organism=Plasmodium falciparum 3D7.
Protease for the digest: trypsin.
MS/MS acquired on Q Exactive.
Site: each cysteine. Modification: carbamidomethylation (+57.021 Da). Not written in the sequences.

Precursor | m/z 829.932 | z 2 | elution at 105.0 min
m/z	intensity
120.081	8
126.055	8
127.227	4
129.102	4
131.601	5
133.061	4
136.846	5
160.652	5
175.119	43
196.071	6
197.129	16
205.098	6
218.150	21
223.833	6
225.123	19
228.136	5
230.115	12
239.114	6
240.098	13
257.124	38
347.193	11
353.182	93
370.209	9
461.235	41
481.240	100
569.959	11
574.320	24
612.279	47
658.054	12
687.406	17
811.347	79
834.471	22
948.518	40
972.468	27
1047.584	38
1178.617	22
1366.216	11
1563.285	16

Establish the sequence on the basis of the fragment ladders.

The uncharged mass of the precursor at m/z 829.932 (2+) is 1657.849 Da.

The y ions, taken from the C-terminus, build up from water plus a proton (19.018):
y2 218.150: +199.132 = a gap consistent with A + K
y3 347.193: +129.043 = E
y4 461.235: +114.042 = N
y5 574.320: +113.085 = L/I
y6 687.406: +113.086 = L/I
y7 834.471: +147.065 = F
y8 948.518: +114.047 = N
y9 1047.584: +99.066 = V
y10 1178.617: +131.033 = M
Beyond the last y ion, up to the whole peptide (MH+): 480.24 = a gap, left open

In the b series, reading runs from the N-terminus and begins at a proton (1.007):
b? 225.123: +224.116 = a gap, left open
b? 353.182: +128.059 = Q
b? 481.240: +128.058 = Q
b? 612.279: +131.039 = M
b? 972.468: +360.189 = a gap, left open

Reading, N- to C-terminus: {224.116}QQMVNFLLNE{199.132} (unresolved stretches are given as masses). Any L could be I.

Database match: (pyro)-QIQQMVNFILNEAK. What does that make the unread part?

224.116 = (pyro)-QI (calculated 224.116)
199.132 = AK (calculated 199.132)
Calculated mass 1657.850 Da; observed 1657.849 Da.

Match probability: 99%
Peak annotations: 481.240 b(4); 353.182 b(3); 612.279 b(5); 461.235 y(4); 948.518 y(8); 1047.584 y(9); 257.124 internal-QQ; 972.468 b(8); 574.320 y(5); 834.471 y(7); 1178.617 y(10); 218.150 y(2); 225.123 b(2); 687.406 y(6); 197.129 a(2); 347.193 y(3); 370.209 internal-IQQ; 120.081 F immonium; 228.136 internal-LN; 129.102 y(1)-H2O